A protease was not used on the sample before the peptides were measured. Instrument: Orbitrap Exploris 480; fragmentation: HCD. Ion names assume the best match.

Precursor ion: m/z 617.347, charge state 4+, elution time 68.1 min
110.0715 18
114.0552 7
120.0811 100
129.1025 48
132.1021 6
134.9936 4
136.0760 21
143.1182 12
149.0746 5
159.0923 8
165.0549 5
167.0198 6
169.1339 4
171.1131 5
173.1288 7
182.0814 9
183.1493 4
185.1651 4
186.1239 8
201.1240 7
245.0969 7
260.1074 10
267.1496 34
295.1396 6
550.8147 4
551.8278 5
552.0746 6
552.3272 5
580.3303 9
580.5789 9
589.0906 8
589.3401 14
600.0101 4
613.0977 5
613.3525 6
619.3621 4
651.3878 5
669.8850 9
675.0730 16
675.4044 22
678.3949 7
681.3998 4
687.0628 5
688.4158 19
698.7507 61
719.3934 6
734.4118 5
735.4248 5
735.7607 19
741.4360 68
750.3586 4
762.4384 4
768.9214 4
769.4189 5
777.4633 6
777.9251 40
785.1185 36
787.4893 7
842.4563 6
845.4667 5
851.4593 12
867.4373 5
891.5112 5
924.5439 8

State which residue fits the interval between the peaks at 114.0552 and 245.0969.
The spacing of 131.0417 matches methionine (M), whose residue mass is 131.0405.

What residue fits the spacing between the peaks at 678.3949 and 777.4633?
The step is 99.0684; valine (V) has residue mass 99.0684 and matches it.

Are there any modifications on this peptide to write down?
Yes - acetylation on the N-terminus.

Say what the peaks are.
114.0552 → b1
136.0760 → imm Y
182.0814 → y1
245.0969 → b2
267.1496 → b7^3+
550.8147 → y9^2+
589.0906 → y20^4+
589.3401 → y20^4+ 13C
613.0977 → p-NH3^4+
613.3525 → p-NH3^4+ 13C
651.3878 → y16^3+
675.0730 → y17^3+
675.4044 → y17^3+ 13C
678.3949 → y5
687.0628 → b18^3+
698.7507 → y18^3+
741.4360 → y19^3+
762.4384 → b20^3+
777.4633 → y6
785.1185 → y20^3+
845.4667 → b15^2+

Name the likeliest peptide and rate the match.
#1 [Acetyl]-AMQAAKRANIRLPPEVNRILY	near certain